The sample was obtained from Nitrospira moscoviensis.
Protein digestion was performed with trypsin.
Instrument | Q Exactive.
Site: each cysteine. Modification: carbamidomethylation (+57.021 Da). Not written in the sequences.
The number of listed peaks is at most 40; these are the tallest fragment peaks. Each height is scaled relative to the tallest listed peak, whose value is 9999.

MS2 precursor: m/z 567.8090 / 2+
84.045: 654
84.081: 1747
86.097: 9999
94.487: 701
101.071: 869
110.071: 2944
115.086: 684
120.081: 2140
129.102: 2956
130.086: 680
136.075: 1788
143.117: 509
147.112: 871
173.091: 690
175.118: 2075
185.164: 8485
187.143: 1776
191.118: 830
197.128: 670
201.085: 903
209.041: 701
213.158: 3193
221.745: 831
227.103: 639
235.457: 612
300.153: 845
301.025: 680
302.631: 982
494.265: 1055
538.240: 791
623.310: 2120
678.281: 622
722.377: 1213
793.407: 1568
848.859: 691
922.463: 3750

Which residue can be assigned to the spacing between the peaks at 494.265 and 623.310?
Gap 129.045: glutamate (E), residue mass 129.043.

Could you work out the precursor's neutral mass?
Mass (neutral) 1133.603 Da, computed as (m/z − 1.00728) × 2.

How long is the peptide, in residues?
Number of residues: 10.

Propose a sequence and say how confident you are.
LVEAVETAFR [99%]

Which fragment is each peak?
imm(E-H2O) 84.045
imm(L/I) 86.097
imm(F) 120.081
int TA 173.091
y1 175.118
a2 185.164
int EA 201.085
b2 213.158
int VEA 300.153
y4 494.265
y5 623.310
y6 722.377
y7 793.407
y8 922.463